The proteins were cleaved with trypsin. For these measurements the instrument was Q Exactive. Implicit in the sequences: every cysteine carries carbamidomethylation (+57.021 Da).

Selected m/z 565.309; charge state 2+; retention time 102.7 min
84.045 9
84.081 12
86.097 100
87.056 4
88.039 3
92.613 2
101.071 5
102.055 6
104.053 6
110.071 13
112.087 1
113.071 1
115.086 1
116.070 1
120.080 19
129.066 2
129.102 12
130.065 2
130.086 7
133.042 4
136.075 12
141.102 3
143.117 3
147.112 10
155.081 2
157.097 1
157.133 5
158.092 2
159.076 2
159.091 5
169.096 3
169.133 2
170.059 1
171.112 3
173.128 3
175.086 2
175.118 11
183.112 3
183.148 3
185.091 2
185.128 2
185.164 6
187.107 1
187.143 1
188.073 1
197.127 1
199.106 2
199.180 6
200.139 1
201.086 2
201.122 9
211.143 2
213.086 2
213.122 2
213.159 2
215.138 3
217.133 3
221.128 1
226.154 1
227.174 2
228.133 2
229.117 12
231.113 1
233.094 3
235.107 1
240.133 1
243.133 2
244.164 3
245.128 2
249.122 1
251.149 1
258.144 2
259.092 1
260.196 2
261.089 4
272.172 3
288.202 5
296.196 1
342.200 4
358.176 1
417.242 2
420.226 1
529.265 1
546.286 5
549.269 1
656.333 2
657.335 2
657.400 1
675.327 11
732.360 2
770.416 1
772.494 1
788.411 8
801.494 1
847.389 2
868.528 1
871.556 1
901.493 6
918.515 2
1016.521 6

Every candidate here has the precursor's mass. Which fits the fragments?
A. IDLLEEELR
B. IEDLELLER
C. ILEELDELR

A: IDLLEEELR.

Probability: 99%
Explained peaks:
imm E-H2O: 84.045
imm L/I: 86.097
imm D: 88.039
imm E: 102.055
imm R-NH3: 112.087
y(1)-NH3: 158.092
y(1): 175.118
int. LL-CO: 199.180
a(2): 201.122
int. LE-CO: 215.138
int. LL: 227.174
b(2): 229.117
int. LE: 243.133
int. EE: 259.092
y(2): 288.202
b(3): 342.200
y(3): 417.242
y(4): 546.286
y(5): 675.327
y(6): 788.411
y(7): 901.493
y(8): 1016.521